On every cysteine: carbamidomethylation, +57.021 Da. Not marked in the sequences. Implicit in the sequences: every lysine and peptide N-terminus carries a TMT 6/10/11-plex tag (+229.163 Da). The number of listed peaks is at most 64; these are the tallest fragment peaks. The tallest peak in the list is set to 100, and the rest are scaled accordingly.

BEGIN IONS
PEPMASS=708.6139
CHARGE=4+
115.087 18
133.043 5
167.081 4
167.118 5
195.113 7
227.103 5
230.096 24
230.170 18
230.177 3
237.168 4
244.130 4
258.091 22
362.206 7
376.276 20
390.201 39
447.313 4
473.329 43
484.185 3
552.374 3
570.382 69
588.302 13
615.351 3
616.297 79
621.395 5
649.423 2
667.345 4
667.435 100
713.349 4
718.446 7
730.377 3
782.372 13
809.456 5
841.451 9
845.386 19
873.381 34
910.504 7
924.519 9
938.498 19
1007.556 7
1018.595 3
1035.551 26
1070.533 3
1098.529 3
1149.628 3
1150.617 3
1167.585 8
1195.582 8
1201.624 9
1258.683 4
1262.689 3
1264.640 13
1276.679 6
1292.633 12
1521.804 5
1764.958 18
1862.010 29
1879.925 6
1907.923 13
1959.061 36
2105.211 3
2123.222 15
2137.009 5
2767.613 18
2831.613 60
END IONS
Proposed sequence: CPEPCPPPKCPEPCPPPK
Estimated confidence: 99%
Modified residues: only the fixed ones; Formula: C116[13C]12H202N27[15N]3O33S4; Calculated mass: 2830.4247 Da; Error: +0.6 ppm; Backbone bonds with an ion: 13 of 17; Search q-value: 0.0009; Neutral mass: 2830.426 Da
Matched peaks:
* 667.435 = y_4
* 616.297 = b_3
* 570.382 = y_3
* 473.329 = y_2
* 390.201 = b_1
* 1959.061 = y_13
* 873.381 = b_5
* 1862.010 = y_12
* 1035.551 = y_7-H2O
* 230.096 = PC-CO internal
* 258.091 = PC internal
* 376.276 = y_1
* 938.498 = PPKCPE internal
* 845.386 = a_5
* 230.170 = whole tag
* 1764.958 = y_11
* 1907.923 = b_12
* 588.302 = a_3
* 1292.633 = y_9-H2O
* 841.451 = PKCPE internal
* 924.519 = y_6
* 195.113 = PP internal
* 362.206 = a_1
* 1879.925 = a_12
* 133.043 = imm(C(cam))
* 1521.804 = b_9
* 227.103 = PE internal
* 809.456 = PPPKC internal
* 167.118 = PP-CO internal
* 237.168 = y_2(2+)
* 713.349 = b_4
* 552.374 = y_3-H2O
* 1150.617 = y_8
* 484.185 = PEPC internal
* 615.351 = PKC internal
* 649.423 = y_4-H2O

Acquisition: Sample origin: Homo sapiens. Recorded for this sample: material: esophageal biopsy; multiplexed: Barrett's esophagus, paired adjacent normal and non-Barrett's control biopsies. The proteins were cleaved with trypsin. The instrument in this experiment was Q Exactive HF-X. Fragment peaks have been charge-reduced to 1+ wherever their charge could be determined.